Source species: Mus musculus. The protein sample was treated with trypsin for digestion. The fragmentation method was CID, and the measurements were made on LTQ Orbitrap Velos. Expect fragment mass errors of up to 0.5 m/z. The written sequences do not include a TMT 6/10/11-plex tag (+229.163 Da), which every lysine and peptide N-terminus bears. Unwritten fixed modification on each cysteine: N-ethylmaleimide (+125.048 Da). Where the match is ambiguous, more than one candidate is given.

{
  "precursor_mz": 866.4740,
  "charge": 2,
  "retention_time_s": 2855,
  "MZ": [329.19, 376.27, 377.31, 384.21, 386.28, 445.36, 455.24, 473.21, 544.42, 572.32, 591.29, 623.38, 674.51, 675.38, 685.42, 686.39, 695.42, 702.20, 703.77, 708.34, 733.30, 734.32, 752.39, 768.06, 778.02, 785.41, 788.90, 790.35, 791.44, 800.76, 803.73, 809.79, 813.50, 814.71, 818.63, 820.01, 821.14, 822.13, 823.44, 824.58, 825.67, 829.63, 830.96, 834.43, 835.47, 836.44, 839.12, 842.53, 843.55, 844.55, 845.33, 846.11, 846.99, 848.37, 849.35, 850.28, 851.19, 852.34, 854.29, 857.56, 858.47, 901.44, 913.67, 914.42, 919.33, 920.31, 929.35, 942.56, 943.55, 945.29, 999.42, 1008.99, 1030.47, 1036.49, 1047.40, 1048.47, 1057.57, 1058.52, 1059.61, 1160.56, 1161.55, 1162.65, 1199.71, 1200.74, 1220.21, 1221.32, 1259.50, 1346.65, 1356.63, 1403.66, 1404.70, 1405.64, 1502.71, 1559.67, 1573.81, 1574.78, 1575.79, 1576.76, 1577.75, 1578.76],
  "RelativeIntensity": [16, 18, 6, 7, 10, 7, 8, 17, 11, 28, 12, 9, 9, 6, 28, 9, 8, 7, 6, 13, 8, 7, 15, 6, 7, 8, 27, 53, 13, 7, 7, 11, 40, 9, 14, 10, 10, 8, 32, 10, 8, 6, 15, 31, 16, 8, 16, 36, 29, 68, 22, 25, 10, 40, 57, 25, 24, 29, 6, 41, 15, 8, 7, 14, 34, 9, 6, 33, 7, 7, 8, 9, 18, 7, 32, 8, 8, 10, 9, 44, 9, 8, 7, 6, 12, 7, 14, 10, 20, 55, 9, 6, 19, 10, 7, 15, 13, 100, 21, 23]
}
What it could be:
#1 VGSVLQEGCEK - 0.99
Modified residues: only the fixed ones
Molecular formula: C69[13C]8H128N16[15N]2O24S
Error: +3.2 ppm
Bond coverage: 9 of 10
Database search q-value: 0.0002
Source protein: Succinate dehydrogenase [ubiquinone] flavoprotein subunit, mitochondrial (Sdha, Q8K2B3)
Position in protein: 528-538
Taxon: Mus musculus
Observed mass: 1730.933 Da
Order taken from the database: C9-E10
What each peak is: 1403.66 [y10+]; 790.35 [y4+]; 1160.56 [y7+]; 857.56 [precursor-H2O++]; 813.50 [b6+]; 919.33 [y5+]; 942.56 [b7+]; 1047.40 [y6+]; 685.42 [b5+]; 572.32 [b4+]; 1356.63 [b10+]; 376.27 [y1+]; 1030.47 [y6-NH3+]; 473.21 [b3+]; 329.19 [b1+]; 1259.50 [y8+]; 791.44 [y4+ isotope]; 544.42 [a4+]; 386.28 [b2+]; 1346.65 [y9+]; 1404.70 [y10+ isotope]; 1161.55 [y7+ isotope]; 920.31 [y5+ isotope]; 686.39 [b5+ isotope]; 733.30 [y3+]; 999.42 [b8+]; 455.24 [b3-H2O+]; 785.41 [a6+]; 901.44 [y5-H2O+]; 1048.47 [y6+ isotope]; 943.55 [b7+ isotope]; 445.36 [a3+]; 377.31 [y1+ isotope]